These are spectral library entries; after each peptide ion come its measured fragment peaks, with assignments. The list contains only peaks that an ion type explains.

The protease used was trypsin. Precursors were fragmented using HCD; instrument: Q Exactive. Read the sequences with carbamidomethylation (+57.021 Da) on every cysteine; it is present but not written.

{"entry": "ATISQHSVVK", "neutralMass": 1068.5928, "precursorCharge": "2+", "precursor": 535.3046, "peakList": [[129.102, 37, "y1-H2O"], [145.097, 45, "a2"], [147.112, 43, "y1"], [173.091, 58, "b2"], [246.180, 44, "y2"], [432.281, 39, "y4"], [449.260, 61, "y8^2+"], [569.340, 34, "y5"], [784.429, 100, "y7"], [897.512, 46, "y8"]]}
Posterior probability: 99%

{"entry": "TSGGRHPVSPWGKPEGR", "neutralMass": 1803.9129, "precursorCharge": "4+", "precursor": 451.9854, "peakList": [[159.091, 9, "Imm-W"], [161.092, 18, "a2"], [169.133, 10, "int. PV-CO"], [175.119, 9, "y1"], [185.092, 5, "int. SP"], [186.124, 13, "int. GK"], [189.087, 13, "b2"], [197.128, 5, "int. PV"], [229.621, 26, "y4^2+"], [232.140, 26, "y2"], [341.158, 4, "int. PWG"], [361.182, 12, "y3"], [371.172, 4, "int. SPW"], [396.711, 5, "b8^2+"], [403.883, 11, "y11^3+"], [415.217, 11, "y7^2+"], [431.219, 12, "b9-H2O^2+"], [440.225, 17, "b9^2+"], [458.236, 100, "y4"], [463.746, 28, "y8^2+"], [507.262, 34, "y9^2+"], [539.618, 23, "y15^3+"], [568.294, 10, "a6"], [568.628, 22, "y16^3+"], [596.290, 30, "b6"], [605.323, 8, "y11^2+"], [610.303, 19, "b12^2+"], [643.352, 32, "y6"], [792.414, 8, "b8"], [829.431, 17, "y7"], [861.431, 12, "b9-H2O"], [879.446, 7, "b9"], [926.485, 14, "y8"], [1013.517, 8, "y9"]]}
Posterior probability: 99%

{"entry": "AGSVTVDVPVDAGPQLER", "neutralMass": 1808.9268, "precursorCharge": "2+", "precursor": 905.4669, "peakList": [[175.119, 3, "y1"], [198.088, 1, "b3-H2O"], [201.124, 1, "int. VT"], [242.149, 5, "int. QL"], [297.155, 5, "b4-H2O"], [315.166, 1, "b4"], [316.150, 3, "int. TVD"], [398.204, 7, "b5-H2O"], [415.219, 2, "int. VTVD"], [468.241, 3, "int. PQLE"], [497.273, 4, "b6-H2O"], [541.290, 2, "y10^2+"], [612.299, 9, "b7-H2O"], [630.308, 5, "b7"], [642.356, 2, "y5"], [699.382, 5, "y6"], [711.366, 4, "b8-H2O"], [729.376, 3, "b8"], [770.414, 22, "y7"], [885.439, 4, "y8"], [984.506, 3, "y9"], [1064.541, 1, "y10-NH3"], [1081.563, 100, "y10"], [1180.638, 15, "y11"], [1295.662, 28, "y12"], [1394.737, 7, "y13"], [1495.781, 5, "y14"]]}
Posterior probability: 99%

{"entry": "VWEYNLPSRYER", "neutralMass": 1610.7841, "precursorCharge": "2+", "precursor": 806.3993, "peakList": [[136.076, 56, "Imm-Y"], [159.092, 10, "Imm-W"], [175.120, 70, "y1"], [258.161, 26, "a2"], [278.114, 6, "int. YN"], [286.156, 46, "b2"], [316.130, 10, "int. WE"], [404.210, 7, "y6^2+"], [415.199, 26, "b3"], [460.754, 7, "y7^2+"], [467.226, 9, "y3"], [509.261, 7, "y8-NH3^2+"], [599.306, 100, "y9^2+"], [633.304, 8, "int. PSRYE"], [663.826, 20, "y10^2+"], [675.278, 7, "b5-NH3"], [756.866, 22, "y11^2+"], [790.388, 86, "y6-NH3"], [797.398, 40, "prec-H2O^2+"], [920.496, 4, "y7"], [1017.518, 23, "y8-NH3"], [1034.533, 3, "y8"], [1145.571, 8, "b9"], [1180.581, 37, "y9-NH3"], [1197.602, 6, "y9"], [1291.605, 4, "b10-NH3"], [1308.648, 6, "b10"], [1309.623, 35, "y10-NH3"], [1326.643, 11, "y10"], [1409.679, 19, "a11"], [1437.685, 60, "b11"]]}
Posterior probability: 99%

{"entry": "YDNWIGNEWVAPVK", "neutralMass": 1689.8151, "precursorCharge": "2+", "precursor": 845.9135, "peakList": [[129.103, 8, "y1-H2O"], [130.086, 7, "y1-NH3"], [136.076, 28, "Imm-Y"], [147.113, 13, "y1"], [159.092, 17, "Imm-W"], [169.098, 5, "int. AP"], [169.134, 9, "int. PV-CO"], [171.113, 4, "int. IG"], [197.128, 7, "int. PV"], [230.077, 2, "int. DN"], [246.181, 4, "y2"], [251.103, 7, "a2"], [268.166, 2, "int. VAP"], [273.134, 14, "int. NW-CO"], [279.098, 19, "b2"], [301.132, 7, "int. NW"], [325.224, 4, "y3-H2O"], [343.234, 59, "y3"], [365.145, 3, "a3"], [393.141, 39, "b3"], [414.213, 6, "int. NWI"], [414.270, 52, "y4"], [416.158, 7, "int. DNW"], [513.342, 10, "y5"], [529.238, 6, "int. DNWI"], [551.224, 27, "a4"], [562.191, 7, "b4-NH3"], [579.219, 17, "b4"], [664.312, 5, "a5"], [675.278, 6, "b5-NH3"], [692.306, 5, "b5"], [699.423, 11, "y6"], [828.456, 6, "y7"], [942.508, 10, "y8"], [999.526, 100, "y9"], [1112.610, 49, "y10"], [1260.541, 2, "b10-NH3"], [1298.691, 10, "y11"]]}
Posterior probability: 99%